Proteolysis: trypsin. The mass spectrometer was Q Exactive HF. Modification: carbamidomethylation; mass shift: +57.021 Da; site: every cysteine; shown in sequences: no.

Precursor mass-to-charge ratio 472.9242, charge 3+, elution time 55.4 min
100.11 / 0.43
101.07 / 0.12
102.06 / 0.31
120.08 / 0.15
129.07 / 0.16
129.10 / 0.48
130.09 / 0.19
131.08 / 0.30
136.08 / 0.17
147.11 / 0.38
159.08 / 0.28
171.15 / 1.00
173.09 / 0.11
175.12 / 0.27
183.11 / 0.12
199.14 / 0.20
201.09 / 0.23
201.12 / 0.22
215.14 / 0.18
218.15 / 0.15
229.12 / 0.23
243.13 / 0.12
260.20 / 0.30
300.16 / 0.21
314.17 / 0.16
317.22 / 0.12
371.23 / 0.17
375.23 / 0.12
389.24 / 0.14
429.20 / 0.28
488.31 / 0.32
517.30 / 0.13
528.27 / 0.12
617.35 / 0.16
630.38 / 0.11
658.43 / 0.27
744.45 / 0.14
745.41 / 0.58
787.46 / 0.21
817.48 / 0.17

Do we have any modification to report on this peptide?
No reportable modification.

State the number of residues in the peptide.
Peptide length = 13 residues.

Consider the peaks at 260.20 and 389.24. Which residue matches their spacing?
Gap 129.04: glutamate (E), residue mass 129.04.

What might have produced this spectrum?
KTLEEAGAEVELK
Certainty: 0.99

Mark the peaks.
mz,ion
147.11,y1
260.20,y2
389.24,y3
617.35,y5
745.41,y7
129.10,y1-H2O
130.09,y1-NH3
371.23,y3-H2O
300.16,int(AEV)
429.20,int(AEVE)
102.06,imm. E

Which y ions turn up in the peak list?
y1, y2, y3, y5 and y7.

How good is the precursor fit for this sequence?
m/z calculated: 472.9242. Resulting error: 0.0 ppm.

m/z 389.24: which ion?
It is y3 at m/z 389.24: the last 3 residues (ELK), charge 1+.

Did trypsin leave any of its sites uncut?
1 found, after K1.